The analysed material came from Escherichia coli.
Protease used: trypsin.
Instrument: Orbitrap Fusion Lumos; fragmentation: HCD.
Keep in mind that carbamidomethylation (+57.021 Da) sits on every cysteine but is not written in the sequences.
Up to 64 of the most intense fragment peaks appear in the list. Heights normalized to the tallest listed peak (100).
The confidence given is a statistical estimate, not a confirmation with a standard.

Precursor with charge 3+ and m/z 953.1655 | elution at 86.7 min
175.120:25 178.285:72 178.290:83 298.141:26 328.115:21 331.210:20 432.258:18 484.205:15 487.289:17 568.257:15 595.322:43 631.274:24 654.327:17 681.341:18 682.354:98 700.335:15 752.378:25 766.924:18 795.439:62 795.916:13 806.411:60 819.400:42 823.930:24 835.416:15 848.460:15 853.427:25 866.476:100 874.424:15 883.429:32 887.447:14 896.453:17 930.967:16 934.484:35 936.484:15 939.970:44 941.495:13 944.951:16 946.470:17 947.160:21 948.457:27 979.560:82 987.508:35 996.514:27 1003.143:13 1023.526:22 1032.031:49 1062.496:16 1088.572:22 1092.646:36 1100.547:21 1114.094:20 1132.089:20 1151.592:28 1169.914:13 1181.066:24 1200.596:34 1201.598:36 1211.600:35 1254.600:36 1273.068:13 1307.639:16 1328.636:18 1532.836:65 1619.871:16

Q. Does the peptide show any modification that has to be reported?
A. No.

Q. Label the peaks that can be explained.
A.
m/z 175.120: y1
m/z 328.115: internal PDD
m/z 331.210: y3
m/z 432.258: y4
m/z 568.257: b5
m/z 595.322: y5
m/z 654.327: b13-H2O++
m/z 681.341: b6
m/z 682.354: y6
m/z 752.378: b7
m/z 766.924: y14++
m/z 795.439: y7
m/z 835.416: b8-H2O
m/z 848.460: y8-H2O
m/z 853.427: b8
m/z 866.476: y8
m/z 874.424: b17-H2O++
m/z 883.429: b17++
m/z 930.967: b18-H2O++
m/z 934.484: b9-H2O
m/z 939.970: b18++
m/z 947.160: parent-H2O+++
m/z 979.560: y9
m/z 987.508: b19-H2O++
m/z 996.514: b19++
m/z 1023.526: b20-NH3++
m/z 1032.031: b20++
m/z 1088.572: b21++
m/z 1092.646: y10
m/z 1132.089: b22++
m/z 1151.592: b11
m/z 1307.639: b13-H2O
m/z 1532.836: y14
m/z 1619.871: y15

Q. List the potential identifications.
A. DMHALLATVQASSPDDLLLAISYTGVR
Posterior probability: 99%

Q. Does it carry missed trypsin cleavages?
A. No missed cleavages.

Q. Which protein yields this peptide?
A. Uncharacterized HTH-type transcriptional regulator YfhH (yfhH, P37767), residues 166 to 192.

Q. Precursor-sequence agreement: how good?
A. Computed m/z 953.1637, giving +1.9 ppm error.